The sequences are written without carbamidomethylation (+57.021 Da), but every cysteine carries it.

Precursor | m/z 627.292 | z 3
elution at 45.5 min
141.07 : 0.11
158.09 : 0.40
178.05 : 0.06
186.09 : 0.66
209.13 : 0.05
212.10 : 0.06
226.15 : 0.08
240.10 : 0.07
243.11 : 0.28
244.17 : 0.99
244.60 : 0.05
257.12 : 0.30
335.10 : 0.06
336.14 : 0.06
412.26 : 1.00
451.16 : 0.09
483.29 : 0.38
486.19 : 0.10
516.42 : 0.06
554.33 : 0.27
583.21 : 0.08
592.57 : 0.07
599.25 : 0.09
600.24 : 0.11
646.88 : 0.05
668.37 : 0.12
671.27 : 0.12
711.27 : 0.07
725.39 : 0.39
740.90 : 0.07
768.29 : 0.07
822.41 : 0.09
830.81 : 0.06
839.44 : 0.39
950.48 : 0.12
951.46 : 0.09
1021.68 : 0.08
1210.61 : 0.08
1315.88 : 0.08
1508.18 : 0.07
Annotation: [(158.09, "a2"), (186.09, "b2"), (226.15, "y2-H2O"), (240.10, "b3-NH3"), (243.11, "internal-QN"), (244.17, "y2"), (257.12, "b3"), (412.26, "y4"), (483.29, "y5"), (486.19, "b5"), (554.33, "y6"), (583.21, "b6-NH3"), (600.24, "b6"), (668.37, "y7"), (671.27, "b7"), (711.27, "b8-NH3"), (725.39, "y8"), (768.29, "b9-NH3"), (822.41, "y9-NH3"), (839.44, "y9")]
Leading candidate: NAADNNAGGQQNGNAAPAPK
Confidence: confident
Alternative assignments: none close
Chemical formula: C74H118N28O30; Explained intensity: 80%; Cleavages seen: 12 of 19; From protein: Replication protein A subunit (NEMVEDRAFT_v1g171280, A7SJL0); Species: Nematostella vectensis; Residues whose order the peaks leave open: N1-A2, D4-N5, G8-Q11, P17-A18, P19-K20

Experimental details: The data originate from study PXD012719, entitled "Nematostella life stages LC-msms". Species of origin: Nematostella vectensis. Protein cleavage by trypsin. Measured on Q Exactive (HCD).